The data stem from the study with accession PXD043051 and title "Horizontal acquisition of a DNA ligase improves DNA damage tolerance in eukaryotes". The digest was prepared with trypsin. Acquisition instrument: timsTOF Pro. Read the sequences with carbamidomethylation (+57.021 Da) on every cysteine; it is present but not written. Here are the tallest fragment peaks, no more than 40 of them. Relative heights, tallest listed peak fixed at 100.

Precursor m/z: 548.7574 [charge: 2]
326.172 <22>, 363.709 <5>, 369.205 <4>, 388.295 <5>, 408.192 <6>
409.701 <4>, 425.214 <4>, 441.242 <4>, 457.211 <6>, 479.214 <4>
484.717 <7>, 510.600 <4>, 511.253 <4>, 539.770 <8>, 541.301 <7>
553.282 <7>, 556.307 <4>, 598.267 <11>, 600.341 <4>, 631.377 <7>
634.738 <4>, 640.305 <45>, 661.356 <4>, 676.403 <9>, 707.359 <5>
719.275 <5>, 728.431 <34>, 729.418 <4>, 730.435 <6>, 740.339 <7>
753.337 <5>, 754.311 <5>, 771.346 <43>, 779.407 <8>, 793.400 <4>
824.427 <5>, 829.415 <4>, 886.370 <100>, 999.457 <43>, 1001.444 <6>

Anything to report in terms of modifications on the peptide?
No, there is none to report.

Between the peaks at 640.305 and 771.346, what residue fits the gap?
It works out to 131.041, which fits methionine (M) (residue mass 131.040).

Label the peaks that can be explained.
425.214 (y3), 640.305 (y5), 771.346 (y6), 886.370 (y7), 999.457 (y8), 326.172 (b3), 457.211 (b4), 408.192 (y3-NH3), 753.337 (y6-H2O)

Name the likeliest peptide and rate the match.
  PLDMSQYSR (99%)

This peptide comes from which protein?
Choline/carnitine acyltransferase domain-containing protein (EDS130_LOCUS23732, A0A814UA24, Adineta ricciae), residues 205 to 213 (shared; other genes: 1).

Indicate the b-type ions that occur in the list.
b3 and b4.

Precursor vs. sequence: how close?
A theoretical m/z of 548.7582 puts the error at -1.5 ppm.